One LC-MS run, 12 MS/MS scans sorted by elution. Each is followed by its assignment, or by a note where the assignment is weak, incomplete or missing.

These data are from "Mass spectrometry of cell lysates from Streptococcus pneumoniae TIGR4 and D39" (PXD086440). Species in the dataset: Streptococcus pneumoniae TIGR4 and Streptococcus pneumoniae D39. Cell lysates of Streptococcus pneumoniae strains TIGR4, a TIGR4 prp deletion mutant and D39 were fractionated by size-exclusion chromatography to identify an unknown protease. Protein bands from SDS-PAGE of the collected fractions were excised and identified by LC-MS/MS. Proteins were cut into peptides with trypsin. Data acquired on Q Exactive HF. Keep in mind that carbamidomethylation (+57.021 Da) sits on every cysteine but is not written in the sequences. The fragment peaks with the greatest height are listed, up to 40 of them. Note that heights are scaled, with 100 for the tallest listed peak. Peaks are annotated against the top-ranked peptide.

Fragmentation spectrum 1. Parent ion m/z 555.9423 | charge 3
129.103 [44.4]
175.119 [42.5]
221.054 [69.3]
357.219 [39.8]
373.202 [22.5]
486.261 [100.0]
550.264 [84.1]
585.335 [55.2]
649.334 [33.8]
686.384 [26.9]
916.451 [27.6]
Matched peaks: 129.103 b2²⁺ | 175.119 y1 | 550.264 y4 | 585.335 b5 | 649.334 y5 | 686.384 b6
Plausible peptides:
  KKAEQTDDTVEVM[Oxidation]R (prob. 0.99)

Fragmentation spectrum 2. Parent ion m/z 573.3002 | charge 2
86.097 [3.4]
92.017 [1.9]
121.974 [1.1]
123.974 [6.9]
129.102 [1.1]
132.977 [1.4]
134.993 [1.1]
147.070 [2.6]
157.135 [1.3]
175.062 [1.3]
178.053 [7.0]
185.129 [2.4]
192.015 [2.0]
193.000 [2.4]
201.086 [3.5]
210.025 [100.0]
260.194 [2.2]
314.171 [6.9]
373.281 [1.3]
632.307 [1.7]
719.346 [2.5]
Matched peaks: 86.097 Imm-L/I | 157.135 a2 | 185.129 b2 | 314.171 b3 | 632.307 y6 | 719.346 y7
Plausible peptides:
  IAELSGGQNTR (prob. 0.90)

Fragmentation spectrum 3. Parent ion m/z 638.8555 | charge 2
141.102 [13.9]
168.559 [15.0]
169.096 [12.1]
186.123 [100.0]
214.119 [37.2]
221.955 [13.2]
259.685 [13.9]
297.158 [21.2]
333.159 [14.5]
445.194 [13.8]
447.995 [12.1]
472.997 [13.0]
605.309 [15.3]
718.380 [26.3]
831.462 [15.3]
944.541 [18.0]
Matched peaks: 333.159 b3 | 605.309 y7 | 718.380 y8 | 831.462 y9 | 944.541 b10
Plausible peptides:
  M[Oxidation]KGIILAGGSGTR (prob. 0.90)

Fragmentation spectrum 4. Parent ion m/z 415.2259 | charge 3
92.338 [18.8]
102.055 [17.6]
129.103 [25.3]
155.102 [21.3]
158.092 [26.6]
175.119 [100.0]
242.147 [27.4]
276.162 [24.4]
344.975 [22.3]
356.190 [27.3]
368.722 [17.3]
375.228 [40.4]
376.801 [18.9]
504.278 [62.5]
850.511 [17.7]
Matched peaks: 102.055 Imm-E | 158.092 y1-NH3 | 175.119 y1 | 242.147 b2 | 276.162 y2 | 356.190 b3 | 375.228 y3 | 504.278 y4
Plausible peptides:
  IQNVEGVEVTR (prob. 0.99)

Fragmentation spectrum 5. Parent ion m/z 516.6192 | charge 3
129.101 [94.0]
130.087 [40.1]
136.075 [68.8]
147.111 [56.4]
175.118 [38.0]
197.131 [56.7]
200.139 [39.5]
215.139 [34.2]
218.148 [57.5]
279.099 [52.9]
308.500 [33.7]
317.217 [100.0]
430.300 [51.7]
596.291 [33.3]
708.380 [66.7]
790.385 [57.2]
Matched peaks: 129.101 y1-H2O | 130.087 y1-NH3 | 136.075 Imm-Y | 147.111 y1 | 200.139 y2-H2O | 218.148 y2 | 317.217 y3 | 430.300 y4 | 596.291 b5-NH3 | 708.380 y6
Plausible peptides:
  KLNQEQVDYIVAK (prob. 0.90)

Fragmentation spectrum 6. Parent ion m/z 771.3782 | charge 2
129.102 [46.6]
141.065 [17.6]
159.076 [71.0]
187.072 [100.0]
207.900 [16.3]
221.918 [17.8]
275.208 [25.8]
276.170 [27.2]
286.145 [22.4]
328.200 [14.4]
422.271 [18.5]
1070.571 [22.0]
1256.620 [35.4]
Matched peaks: 129.102 y1-H2O | 159.076 a2 | 187.072 b2 | 275.208 y2 | 276.170 int. FK | 286.145 b3 | 422.271 y3 | 1070.571 y8 | 1256.620 y10
Plausible peptides:
  DAVGEENYEIFKK (prob. 0.90)

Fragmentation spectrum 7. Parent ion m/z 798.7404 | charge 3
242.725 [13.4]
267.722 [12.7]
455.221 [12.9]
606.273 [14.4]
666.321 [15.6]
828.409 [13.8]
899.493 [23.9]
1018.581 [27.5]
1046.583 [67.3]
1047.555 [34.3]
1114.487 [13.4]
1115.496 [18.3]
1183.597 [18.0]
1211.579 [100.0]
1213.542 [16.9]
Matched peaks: 828.409 y8 | 899.493 b8 | 1018.581 a9 | 1046.583 b9 | 1211.579 y12
Plausible peptides:
  TRNPIVFAFHPSAQESSAHAAR (prob. 0.60)

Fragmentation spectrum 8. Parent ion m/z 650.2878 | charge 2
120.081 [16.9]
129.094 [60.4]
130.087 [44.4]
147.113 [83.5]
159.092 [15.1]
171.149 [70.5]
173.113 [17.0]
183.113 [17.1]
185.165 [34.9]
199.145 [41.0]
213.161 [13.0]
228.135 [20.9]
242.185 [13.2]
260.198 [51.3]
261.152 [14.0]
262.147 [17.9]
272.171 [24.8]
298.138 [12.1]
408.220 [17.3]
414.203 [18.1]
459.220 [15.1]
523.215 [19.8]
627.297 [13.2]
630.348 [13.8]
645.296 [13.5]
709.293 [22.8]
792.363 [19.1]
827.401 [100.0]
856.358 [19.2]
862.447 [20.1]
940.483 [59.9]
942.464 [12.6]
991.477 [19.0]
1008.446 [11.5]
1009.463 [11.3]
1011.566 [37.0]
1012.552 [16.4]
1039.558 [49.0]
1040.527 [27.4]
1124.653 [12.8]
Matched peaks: 120.081 Imm-F | 130.087 y1-NH3 | 147.113 y1 | 159.092 Imm-W | 228.135 b3 | 459.220 y4-CH4SO | 523.215 y4 | 645.296 y5-CH4SO | 709.293 y5 | 792.363 y6-CH4SO | 856.358 y6
Plausible peptides:
  GAVTDFWNM[Oxidation]DK (prob. 0.99)

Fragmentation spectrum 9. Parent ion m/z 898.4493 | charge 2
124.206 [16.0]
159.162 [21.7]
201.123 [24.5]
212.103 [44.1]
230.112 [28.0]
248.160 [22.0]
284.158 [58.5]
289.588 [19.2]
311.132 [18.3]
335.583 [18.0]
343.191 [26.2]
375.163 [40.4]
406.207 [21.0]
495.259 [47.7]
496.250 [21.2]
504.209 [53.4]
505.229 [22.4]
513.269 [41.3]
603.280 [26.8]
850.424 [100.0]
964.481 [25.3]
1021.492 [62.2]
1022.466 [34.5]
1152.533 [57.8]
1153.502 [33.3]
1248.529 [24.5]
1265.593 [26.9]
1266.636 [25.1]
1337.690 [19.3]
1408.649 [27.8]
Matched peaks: 212.103 int. SAA-H2O | 230.112 int. SAA | 248.160 y2 | 284.158 b3-H2O | 375.163 int. PNY | 504.209 int. PNYE | 513.269 b6-H2O | 603.280 int. PNYEV | 850.424 y7 | 1021.492 y9 | 1152.533 y10
Plausible peptides:
  STLSAAIMGNPNYEVTK (prob. 0.90)

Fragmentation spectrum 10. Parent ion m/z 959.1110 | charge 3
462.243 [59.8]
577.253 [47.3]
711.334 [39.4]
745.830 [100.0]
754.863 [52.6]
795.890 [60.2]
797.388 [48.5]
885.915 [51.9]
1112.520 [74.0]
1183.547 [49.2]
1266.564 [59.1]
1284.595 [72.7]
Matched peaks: 462.243 y3 | 577.253 y4 | 711.334 b13²⁺ | 754.863 b14²⁺ | 797.388 b7 | 885.915 b16²⁺ | 1112.520 b10 | 1183.547 b11 | 1284.595 b12
Plausible peptides:
  ALRPDEDSLDATHSVYVDQWDWEK (prob. 0.90)

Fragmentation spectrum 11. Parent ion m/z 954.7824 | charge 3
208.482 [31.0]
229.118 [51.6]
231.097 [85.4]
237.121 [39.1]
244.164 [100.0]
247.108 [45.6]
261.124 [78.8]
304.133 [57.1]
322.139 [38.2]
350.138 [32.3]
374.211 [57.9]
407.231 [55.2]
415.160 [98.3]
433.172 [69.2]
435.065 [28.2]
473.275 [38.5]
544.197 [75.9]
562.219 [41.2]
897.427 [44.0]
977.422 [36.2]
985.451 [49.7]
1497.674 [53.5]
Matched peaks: 244.164 y2 | 322.139 a3 | 350.138 b3 | 374.211 int. PYI | 407.231 y3 | 433.172 b4-H2O | 473.275 int. PYIV | 562.219 b5-H2O | 985.451 y17²⁺
Plausible peptides:
  EGYTEVITPYIVNHDSM[Oxidation]FGTGQYPK (prob. 0.60)

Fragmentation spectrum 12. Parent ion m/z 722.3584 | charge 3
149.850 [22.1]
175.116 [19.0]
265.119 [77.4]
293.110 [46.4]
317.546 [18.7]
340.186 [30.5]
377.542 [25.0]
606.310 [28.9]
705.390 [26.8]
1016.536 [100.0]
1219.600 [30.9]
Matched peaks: 175.116 y1 | 265.119 a2 | 293.110 b2 | 606.310 y5 | 705.390 y6 | 1016.536 y9
Plausible peptides:
  YEELGELLSDPDVVSDTKR (prob. 0.90)